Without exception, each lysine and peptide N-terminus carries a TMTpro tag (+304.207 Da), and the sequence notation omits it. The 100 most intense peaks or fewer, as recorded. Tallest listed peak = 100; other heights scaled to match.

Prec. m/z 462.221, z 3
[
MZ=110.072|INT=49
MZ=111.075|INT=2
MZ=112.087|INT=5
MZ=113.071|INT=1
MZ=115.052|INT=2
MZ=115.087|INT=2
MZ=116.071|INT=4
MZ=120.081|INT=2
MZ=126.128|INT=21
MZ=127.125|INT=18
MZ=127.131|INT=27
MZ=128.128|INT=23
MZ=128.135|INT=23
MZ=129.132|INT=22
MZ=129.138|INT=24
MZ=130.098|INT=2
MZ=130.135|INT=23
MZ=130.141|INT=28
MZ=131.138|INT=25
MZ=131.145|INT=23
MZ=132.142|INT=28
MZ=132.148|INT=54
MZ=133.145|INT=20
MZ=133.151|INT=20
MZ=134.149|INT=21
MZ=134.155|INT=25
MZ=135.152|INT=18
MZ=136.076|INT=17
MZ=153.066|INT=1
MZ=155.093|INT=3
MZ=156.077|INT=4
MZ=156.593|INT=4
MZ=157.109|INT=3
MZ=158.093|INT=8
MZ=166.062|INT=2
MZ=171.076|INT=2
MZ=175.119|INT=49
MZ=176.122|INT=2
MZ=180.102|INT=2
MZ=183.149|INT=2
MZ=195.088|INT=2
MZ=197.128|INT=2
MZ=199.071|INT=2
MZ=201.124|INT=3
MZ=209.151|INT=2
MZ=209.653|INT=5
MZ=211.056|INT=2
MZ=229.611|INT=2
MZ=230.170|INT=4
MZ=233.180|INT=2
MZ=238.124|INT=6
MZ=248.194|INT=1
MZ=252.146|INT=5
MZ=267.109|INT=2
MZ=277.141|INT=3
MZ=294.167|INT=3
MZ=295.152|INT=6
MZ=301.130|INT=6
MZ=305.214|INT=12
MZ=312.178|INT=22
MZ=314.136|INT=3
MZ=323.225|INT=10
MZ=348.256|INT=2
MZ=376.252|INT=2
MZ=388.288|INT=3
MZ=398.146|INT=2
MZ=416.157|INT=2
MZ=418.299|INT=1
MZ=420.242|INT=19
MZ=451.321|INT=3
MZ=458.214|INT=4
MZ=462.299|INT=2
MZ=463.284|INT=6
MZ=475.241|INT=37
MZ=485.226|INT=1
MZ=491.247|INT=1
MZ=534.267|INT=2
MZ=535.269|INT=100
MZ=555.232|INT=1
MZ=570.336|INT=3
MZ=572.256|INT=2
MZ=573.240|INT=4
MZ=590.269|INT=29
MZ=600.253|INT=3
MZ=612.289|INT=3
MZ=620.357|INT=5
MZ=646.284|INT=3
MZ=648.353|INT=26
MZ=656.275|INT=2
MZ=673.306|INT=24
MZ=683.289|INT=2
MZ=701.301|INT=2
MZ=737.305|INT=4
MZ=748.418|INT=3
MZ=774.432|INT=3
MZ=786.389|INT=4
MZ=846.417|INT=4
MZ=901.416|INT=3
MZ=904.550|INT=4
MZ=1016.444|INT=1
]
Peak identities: {"175.119": "y1", "312.178": "y2", "156.593": "y2²⁺", "475.241": "y3", "238.124": "y3²⁺", "590.269": "y4", "737.305": "y5", "420.242": "b1", "535.269": "b2", "648.353": "b3", "157.109": "y1-H2O", "158.093": "y1-NH3", "294.167": "y2-H2O", "295.152": "y2-NH3", "458.214": "y3-NH3", "229.611": "y3-NH3²⁺", "572.256": "y4-H2O", "573.240": "y4-NH3", "673.306": "y5-CH4SO", "786.389": "y6-CH4SO", "901.416": "y7-CH4SO", "846.417": "b5-CH4SO", "620.357": "a3", "301.130": "internal YH", "416.157": "internal DYH", "110.072": "imm. H", "112.087": "imm. R-NH3", "136.076": "imm. Y", "305.214": "tag ion", "126.128": "reporter ion", "127.125": "reporter ion", "127.131": "reporter ion", "128.128": "reporter ion", "128.135": "reporter ion", "129.132": "reporter ion", "129.138": "reporter ion", "130.135": "reporter ion", "130.141": "reporter ion", "131.138": "reporter ion", "131.145": "reporter ion", "132.142": "reporter ion", "132.148": "reporter ion", "133.145": "reporter ion", "133.151": "reporter ion", "134.149": "reporter ion", "134.155": "reporter ion", "135.152": "reporter ion", "111.075": "imm. H+i", "176.122": "y1+i"}
Proposed sequence: DDLM[Oxidation]DYHR [0.99]
Modifications: oxidation on M4
Elemental formula: C52[13C]7H90N14[15N]2O20S
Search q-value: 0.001
Organism: Homo sapiens

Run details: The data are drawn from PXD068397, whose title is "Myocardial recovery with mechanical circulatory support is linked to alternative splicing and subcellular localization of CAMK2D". This one is from Homo sapiens. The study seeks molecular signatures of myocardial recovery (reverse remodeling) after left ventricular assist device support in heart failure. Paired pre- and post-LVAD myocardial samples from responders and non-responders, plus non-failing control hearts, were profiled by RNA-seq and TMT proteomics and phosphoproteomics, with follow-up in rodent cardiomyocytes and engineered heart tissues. The digesting enzyme was trypsin. Instrument = Q Exactive HF-X. Peaks come from MaxQuant's processed lists, in which most multiply charged fragments are given as 1+.